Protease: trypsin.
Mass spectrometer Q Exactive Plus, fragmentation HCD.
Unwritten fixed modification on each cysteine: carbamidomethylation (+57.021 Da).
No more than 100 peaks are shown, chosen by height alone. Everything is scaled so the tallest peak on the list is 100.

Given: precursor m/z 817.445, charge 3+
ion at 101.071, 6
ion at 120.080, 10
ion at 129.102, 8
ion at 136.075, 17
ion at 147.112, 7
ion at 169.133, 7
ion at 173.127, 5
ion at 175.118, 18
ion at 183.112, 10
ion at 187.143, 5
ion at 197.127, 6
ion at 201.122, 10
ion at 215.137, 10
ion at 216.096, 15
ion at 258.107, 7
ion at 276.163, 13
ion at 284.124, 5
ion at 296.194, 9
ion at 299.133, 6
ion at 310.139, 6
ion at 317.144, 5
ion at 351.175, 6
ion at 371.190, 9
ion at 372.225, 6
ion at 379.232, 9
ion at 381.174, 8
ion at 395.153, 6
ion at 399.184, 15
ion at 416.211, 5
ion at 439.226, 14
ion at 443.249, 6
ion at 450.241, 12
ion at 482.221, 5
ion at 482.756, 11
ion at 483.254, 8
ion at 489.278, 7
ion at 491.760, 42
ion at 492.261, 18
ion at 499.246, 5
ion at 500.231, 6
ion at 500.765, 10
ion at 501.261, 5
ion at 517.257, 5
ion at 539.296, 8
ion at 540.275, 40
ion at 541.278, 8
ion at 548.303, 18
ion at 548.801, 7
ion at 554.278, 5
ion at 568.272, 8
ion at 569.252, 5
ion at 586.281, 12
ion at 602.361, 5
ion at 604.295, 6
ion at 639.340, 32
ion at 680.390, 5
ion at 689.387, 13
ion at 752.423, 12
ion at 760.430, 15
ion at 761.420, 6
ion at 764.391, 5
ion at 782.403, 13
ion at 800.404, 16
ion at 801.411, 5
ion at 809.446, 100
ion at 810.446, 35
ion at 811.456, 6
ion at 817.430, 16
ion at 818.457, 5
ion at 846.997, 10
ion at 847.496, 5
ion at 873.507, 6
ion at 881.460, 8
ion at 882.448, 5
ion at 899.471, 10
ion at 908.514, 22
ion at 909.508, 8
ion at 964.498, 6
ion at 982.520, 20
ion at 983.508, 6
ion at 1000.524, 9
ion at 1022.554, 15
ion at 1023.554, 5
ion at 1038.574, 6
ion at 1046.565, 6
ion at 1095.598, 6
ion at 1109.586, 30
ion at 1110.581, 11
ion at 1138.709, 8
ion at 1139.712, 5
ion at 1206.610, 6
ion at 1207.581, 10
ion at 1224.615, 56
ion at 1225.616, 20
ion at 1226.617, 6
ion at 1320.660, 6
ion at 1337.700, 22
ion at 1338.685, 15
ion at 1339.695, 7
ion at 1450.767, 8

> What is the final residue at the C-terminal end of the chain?
Arginine [R].

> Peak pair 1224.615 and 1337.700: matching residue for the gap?
It works out to 113.085, which fits leucine or isoleucine (L/I) (residue mass 113.084).

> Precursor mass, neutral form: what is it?
2449.313 Da, where the mass equals 3 times (m/z − 1.00728).

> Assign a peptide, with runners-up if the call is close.
QSTVTSPVVTLLDSNVGLVTYTR, 99%

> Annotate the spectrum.
101.071: a1
136.075: imm(Y)
169.133: int. PV-CO
173.127: int. TV-CO
175.118: y1
183.112: int. TV-H2O
187.143: int. TL-CO
197.127: int. PV
201.122: int. TV
215.137: int. TL
216.096: b2
276.163: y2
296.194: int. PVV
299.133: b3-H2O
317.144: b3
399.184: b4-NH3
416.211: b4
439.226: y3
443.249: int. TLLD
499.246: b5-H2O
500.231: b5-NH3
517.257: b5
540.275: y4
541.278: y4 M+1
586.281: b6-H2O
604.295: b6
639.340: y5
752.423: y6
782.403: b8-H2O
800.404: b8
801.411: b8 M+1
809.446: y7
810.446: y7 M+1
811.456: y7 M+2
881.460: b9-H2O
882.448: b9-NH3
899.471: b9
908.514: y8
982.520: b10-H2O
983.508: b10-NH3
1000.524: b10
1022.554: y9
1023.554: y9 M+1
1095.598: b11-H2O
1109.586: y10
1110.581: y10 M+1
1206.610: y11-H2O
1207.581: y11-NH3
1224.615: y11
1225.616: y11 M+1
1226.617: y11 M+2
1320.660: y12-NH3
1337.700: y12
1450.767: y13